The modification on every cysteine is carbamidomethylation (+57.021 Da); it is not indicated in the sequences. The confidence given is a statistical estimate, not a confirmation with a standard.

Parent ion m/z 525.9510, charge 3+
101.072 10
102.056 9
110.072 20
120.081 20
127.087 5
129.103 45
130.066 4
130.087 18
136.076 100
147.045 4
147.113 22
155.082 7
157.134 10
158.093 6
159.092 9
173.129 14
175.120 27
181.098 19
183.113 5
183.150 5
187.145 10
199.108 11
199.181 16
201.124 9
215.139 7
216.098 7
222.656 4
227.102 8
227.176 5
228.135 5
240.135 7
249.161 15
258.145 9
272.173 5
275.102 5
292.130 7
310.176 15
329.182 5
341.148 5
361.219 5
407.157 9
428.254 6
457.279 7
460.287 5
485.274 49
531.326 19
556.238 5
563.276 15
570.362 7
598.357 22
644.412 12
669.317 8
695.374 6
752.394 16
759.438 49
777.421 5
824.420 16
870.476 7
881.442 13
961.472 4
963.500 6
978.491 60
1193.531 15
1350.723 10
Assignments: 136.08 = imm Y; 978.49 = y8; 485.27 = b5; 129.10 = y1-H2O; 598.36 = b6; 147.11 = y1; 130.09 = y1-NH3; 752.39 = y6; 310.18 = y2; 881.44 = y7; 102.06 = imm E; 258.15 = b2; 669.32 = internal PENTNI; 457.28 = a5; 570.36 = a6; 240.14 = b2-H2O; 228.14 = internal AGV; 556.24 = internal PENTN; 341.15 = internal PEN; 329.18 = b3; 961.47 = y8-NH3
Putative peptide: KEAGVIPENTNIYK (confidence 99%)
Mods: none
Calculated mass: 1574.8304 Da
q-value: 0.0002
Observed mass: 1574.831 Da
Order taken from the database: K1-E2, G4-V5, N9-I12

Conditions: This sample is of Trypanosoma brucei origin. The sample: material: cells; time: bloodstream form. The digesting enzyme was trypsin. The measurements were made on Q Exactive. The peak lists were processed by MaxQuant, which moves fragments of known charge to their 1+ m/z.